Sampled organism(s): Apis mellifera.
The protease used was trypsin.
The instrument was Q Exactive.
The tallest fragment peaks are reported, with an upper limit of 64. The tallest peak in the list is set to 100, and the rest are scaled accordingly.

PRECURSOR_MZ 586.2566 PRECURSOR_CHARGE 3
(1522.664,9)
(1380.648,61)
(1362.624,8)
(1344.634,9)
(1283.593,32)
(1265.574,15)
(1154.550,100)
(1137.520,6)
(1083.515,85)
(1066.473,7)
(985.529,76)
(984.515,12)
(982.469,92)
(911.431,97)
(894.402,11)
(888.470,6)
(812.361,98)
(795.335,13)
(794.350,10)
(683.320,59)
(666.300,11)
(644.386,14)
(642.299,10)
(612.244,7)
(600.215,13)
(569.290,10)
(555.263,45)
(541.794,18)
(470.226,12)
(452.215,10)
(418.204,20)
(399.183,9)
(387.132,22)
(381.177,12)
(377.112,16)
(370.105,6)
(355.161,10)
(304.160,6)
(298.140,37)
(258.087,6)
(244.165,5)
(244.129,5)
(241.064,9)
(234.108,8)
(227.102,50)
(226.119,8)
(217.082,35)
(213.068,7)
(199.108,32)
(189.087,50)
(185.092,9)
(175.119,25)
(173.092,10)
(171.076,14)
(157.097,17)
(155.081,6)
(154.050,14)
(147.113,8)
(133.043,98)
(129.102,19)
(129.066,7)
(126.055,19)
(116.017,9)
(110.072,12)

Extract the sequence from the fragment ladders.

Precursor record: m/z 586.2566 | charge 3+ | neutral mass 1755.748 Da.

We read the y series from the C-terminus, starting from water plus a proton (19.018):
y1 175.119: +156.101 = R
y2 304.160: +129.041 = E
y3 418.204: +114.044 = N
y4 555.263: +137.059 = H
y5 683.320: +128.057 = Q
y6 812.361: +129.041 = E
y7 911.431: +99.070 = V
y8 982.469: +71.038 = A
y9 1083.515: +101.046 = T
y10 1154.550: +71.035 = A
y11 1283.593: +129.043 = E
y12 1380.648: +97.055 = P
Subtracting the last y ion from MH+: 376.11 = an unassigned stretch

b ladder (N-terminus first), start = proton (1.007):
b2 217.082: +216.075 = a gap that fits D + T, or E + S (order open)
b3 377.112: +160.030 = C(+57.02)

What the steps support is [216.075 Da]C(cam)PEATAVEQHNER; they leave the rest open.

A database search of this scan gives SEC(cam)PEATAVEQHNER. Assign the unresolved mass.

216.075 Da is SE, whose residues add up to 216.075.
Calculated mass 1755.748 Da; observed 1755.748 Da.

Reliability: high, 99%
Annotation: H immonium at 110.07 | C(cam) immonium at 133.04 | AT-18 internal at 155.08 | AT internal at 173.09 | y1 at 175.12 | a2 at 189.09 | PE-28 internal at 199.11 | b2 at 217.08 | ATA-18 internal at 226.12 | PE internal at 227.10 | ATA internal at 244.13 | PEA internal at 298.14 | y2 at 304.16 | b3 at 377.11 | EC(cam)P internal at 387.13 | y3 at 418.20 | PEATA internal at 470.23 | y4 at 555.26 | PEATAV internal at 569.29 | y11^2 at 642.30 | y5-17 at 666.30 | y5 at 683.32 | y6-18 at 794.35 | y6-17 at 795.34 | y6 at 812.36 | y7-17 at 894.40 | y7 at 911.43 | y8 at 982.47 | y9 at 1083.52 | y10-17 at 1137.52 | y10 at 1154.55 | y11-18 at 1265.57 | y11 at 1283.59 | y12-18 at 1362.62 | y12 at 1380.65 | y13-18 at 1522.66